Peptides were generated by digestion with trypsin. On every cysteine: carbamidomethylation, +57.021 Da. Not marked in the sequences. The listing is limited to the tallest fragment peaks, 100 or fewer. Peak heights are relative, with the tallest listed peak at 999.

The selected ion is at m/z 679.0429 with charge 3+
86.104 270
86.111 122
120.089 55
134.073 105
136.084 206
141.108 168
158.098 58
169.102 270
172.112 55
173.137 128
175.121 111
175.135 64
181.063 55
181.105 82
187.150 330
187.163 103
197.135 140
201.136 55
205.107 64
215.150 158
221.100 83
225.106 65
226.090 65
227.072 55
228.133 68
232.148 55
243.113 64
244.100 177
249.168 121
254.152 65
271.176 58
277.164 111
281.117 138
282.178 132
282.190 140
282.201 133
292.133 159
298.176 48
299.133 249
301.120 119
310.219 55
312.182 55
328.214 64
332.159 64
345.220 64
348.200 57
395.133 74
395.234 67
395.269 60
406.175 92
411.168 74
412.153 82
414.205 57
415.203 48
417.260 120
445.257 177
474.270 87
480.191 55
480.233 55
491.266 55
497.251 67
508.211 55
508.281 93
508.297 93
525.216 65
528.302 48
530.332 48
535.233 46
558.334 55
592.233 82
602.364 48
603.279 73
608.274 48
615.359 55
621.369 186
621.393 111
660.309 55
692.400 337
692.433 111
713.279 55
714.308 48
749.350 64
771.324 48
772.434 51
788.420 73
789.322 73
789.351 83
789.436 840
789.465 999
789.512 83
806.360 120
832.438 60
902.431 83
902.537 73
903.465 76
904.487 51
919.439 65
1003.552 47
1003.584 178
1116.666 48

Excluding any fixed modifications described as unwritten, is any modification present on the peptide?
Negative.

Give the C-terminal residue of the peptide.
Arginine, R.

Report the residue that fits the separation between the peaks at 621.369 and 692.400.
The gap equals 71.031 and corresponds to alanine (A), which has a residue mass of 71.037.

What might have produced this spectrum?
TLYQNEGIITLPALYLGR
Chance of being right: 99%
Next best: none found

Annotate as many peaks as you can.
175.12: y1, 345.22: y3, 508.28: y4, 621.37: y5, 692.40: y6, 789.47: y7, 395.23: y7 2+, 902.54: y8, 1003.58: y9, 1116.67: y10, 749.35: b6, 806.36: b7, 919.44: b8, 491.27: y4-NH3, 772.43: y7-NH3, 603.28: b5-NH3, 789.35: b7-NH3, 902.43: b8-NH3, 282.18: int. LPA, 328.21: int. IIT